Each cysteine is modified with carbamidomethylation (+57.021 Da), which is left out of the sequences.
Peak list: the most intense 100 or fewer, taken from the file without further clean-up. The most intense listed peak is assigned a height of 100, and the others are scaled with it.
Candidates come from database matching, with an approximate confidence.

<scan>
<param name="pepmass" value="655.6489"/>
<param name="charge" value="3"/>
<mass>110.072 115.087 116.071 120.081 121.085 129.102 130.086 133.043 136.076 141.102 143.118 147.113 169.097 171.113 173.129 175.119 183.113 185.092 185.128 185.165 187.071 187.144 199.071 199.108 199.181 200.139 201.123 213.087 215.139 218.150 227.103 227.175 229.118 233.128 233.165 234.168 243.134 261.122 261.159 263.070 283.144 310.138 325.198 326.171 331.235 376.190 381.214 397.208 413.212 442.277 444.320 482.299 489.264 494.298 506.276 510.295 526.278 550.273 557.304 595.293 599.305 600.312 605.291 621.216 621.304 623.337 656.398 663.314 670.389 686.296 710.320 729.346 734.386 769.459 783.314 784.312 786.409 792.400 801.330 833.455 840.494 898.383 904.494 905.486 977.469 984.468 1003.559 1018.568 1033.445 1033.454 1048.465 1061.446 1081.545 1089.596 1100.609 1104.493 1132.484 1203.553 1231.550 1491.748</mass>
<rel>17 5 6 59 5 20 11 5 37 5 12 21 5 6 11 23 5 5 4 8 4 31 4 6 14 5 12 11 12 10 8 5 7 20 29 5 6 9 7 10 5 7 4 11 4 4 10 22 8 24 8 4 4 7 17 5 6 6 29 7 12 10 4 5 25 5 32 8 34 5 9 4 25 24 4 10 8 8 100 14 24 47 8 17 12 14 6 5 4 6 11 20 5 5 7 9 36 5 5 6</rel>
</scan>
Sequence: RPASNCDPYAVIDALM(+15.99)R
Certainty: 99%
Mods: oxidation on M16 | Calculated mass: 1963.9244 Da | Precursor mass error: +0.2 ppm | Explained intensity: 44% | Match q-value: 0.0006 | Neutral mass: 1963.925 Da | Order not shown by the fragments: R1-A3, S4-N5, C6-D7, A14-M16
Fragment annotation:
b(7)	801.330
b(8)	898.383
imm(Y)	136.076
b(10)	1132.484
y(6)-CH4SO	670.389
y(5)-CH4SO	557.304
y(6)	734.386
y(5)	621.304
y(4)-CH4SO	442.277
y(7)-CH4SO	769.459
y(8)-CH4SO	840.494
y(1)	175.119
b(9)	1061.446
y(4)	506.276
y(7)	833.455
b(7)-NH3	784.312
a(10)	1104.493
y(8)	904.494
y(10)-CH4SO	1100.609
y(9)-CH4SO	1003.559
b(5)	526.278
a(9)	1033.454
a(11)	1203.553
imm(C(cam))	133.043
b(11)	1231.550
b(7)-H2O	783.314
b(3)	325.198

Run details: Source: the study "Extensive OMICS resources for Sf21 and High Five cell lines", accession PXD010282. The study's record names Spodoptera frugiperda and Trichoplusia ni. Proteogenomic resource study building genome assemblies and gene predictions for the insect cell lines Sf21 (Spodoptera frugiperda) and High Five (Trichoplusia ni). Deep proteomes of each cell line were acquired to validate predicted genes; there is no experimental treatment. Conditions of this sample: strain: Sf21; material: cells; extract: tryptic peptides, high pH reversed-phase prefractionated; method: MaxQuant Andromeda peak list, HCD FTMS. The proteins were cleaved with trypsin. Fragments with a clear isotope pattern were recalculated as singly charged ions.